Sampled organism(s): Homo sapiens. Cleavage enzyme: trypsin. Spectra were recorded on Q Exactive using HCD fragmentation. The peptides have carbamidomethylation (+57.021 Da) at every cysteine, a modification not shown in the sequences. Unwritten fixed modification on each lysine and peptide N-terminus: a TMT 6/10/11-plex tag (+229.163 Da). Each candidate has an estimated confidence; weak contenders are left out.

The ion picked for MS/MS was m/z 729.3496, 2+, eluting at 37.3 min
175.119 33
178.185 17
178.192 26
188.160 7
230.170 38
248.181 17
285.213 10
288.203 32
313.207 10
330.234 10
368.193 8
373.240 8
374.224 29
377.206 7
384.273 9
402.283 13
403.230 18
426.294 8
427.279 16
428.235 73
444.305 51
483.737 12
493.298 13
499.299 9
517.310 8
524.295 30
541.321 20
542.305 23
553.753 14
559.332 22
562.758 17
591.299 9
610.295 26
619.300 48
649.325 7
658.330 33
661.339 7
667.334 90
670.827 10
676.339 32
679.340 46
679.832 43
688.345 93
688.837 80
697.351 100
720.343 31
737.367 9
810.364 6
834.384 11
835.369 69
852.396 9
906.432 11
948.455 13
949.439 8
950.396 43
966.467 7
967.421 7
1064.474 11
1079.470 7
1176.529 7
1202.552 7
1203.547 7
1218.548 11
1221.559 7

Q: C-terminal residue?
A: R, that is, arginine.

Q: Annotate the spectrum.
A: {"y1 +R": 175.12, "y2 +L": 288.20, "y3 +R": 444.31, "y4 +D": 559.33, "y7 +YED": 966.47, "y7^2+": 483.74, "b1 +M[Oxidation]": 377.21, "y3-H2O": 426.29, "y3-NH3": 427.28, "y4-H2O": 541.32, "y4-NH3": 542.31, "y7-H2O": 948.46, "y7-NH3": 949.44, "y8-NH3": 1064.47, "b2-CH4SO": 428.24, "b3-CH4SO": 591.30, "b5-CH4SO": 835.37, "b6-CH4SO": 950.40, "prec-CH4SO^2+": 697.35, "prec-H2O^2+": 720.34, "intact tag": 230.17}

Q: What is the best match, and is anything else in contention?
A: M[Oxidation]DYEDDRLR (99%)

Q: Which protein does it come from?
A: Matrin-3 (MATR3, P43243), residues 217 to 225.